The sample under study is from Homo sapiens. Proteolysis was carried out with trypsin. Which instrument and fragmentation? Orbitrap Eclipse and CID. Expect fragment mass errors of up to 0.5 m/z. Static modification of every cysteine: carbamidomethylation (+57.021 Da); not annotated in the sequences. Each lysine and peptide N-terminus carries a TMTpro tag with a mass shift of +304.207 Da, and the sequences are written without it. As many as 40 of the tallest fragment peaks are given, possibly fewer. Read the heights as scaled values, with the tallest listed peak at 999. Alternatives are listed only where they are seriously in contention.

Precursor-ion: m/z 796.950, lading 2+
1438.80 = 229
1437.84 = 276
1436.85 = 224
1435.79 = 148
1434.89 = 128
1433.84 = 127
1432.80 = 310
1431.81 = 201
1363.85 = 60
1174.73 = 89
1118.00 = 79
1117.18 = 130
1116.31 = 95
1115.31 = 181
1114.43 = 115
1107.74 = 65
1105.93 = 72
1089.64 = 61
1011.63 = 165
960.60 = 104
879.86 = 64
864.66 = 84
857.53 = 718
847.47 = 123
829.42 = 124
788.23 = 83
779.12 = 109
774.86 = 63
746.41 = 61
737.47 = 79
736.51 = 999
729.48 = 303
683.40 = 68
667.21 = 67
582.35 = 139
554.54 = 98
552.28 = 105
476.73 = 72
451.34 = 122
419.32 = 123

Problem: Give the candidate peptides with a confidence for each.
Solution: NYFQPSTK
Confidence in the match: 99%

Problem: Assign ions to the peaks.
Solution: 451.34 is y1+, 552.28 is y2+, 736.51 is y4+, 864.66 is y5+, 1011.63 is y6+, 1174.73 is y7+, 419.32 is b1+, 582.35 is b2+, 729.48 is b3+, 857.53 is b4+, 847.47 is y5-NH3+, 788.23 is precursor-H2O++, 737.47 is y4+ M+1

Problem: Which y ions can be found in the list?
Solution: y1, y2, y4, y5, y6 and y7.

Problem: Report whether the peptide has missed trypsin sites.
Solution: No missed cleavages.

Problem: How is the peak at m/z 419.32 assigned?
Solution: m/z 419.32 corresponds to b1+, i.e. the first residue (N), charge 1+.

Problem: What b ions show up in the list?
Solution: b1, b2, b3 and b4.